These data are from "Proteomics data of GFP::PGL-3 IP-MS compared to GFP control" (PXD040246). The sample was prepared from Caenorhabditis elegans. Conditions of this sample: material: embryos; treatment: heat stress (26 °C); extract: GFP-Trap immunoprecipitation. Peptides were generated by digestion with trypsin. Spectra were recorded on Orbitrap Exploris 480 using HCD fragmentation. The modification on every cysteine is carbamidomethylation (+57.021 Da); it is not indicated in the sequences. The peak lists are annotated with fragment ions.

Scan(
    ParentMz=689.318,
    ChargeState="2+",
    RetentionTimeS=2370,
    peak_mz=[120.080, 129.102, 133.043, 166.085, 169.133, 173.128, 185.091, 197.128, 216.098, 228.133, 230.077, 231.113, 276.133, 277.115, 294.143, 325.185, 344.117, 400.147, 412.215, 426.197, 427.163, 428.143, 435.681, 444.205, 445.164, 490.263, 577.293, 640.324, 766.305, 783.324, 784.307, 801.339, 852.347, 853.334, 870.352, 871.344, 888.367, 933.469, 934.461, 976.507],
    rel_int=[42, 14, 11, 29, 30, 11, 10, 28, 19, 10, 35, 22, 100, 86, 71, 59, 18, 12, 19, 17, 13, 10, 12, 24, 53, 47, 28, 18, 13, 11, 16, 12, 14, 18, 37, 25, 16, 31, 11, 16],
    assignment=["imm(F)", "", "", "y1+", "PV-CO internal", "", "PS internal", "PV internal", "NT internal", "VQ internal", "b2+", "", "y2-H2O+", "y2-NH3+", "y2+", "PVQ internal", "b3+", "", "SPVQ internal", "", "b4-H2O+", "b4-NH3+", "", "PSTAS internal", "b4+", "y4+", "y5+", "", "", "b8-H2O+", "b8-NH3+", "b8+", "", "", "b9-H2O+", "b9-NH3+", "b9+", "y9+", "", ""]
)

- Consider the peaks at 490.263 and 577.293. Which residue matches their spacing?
  With a residue mass of 87.032, serine (S) matches the gap of 87.030.

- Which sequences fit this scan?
  NDNTPSTASPVQF, 99%

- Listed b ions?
  b2, b3, b4, b8 and b9.

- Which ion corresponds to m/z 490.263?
  m/z 490.263 is assigned as y4+, that is, the last 4 residues (PVQF), charge 1+.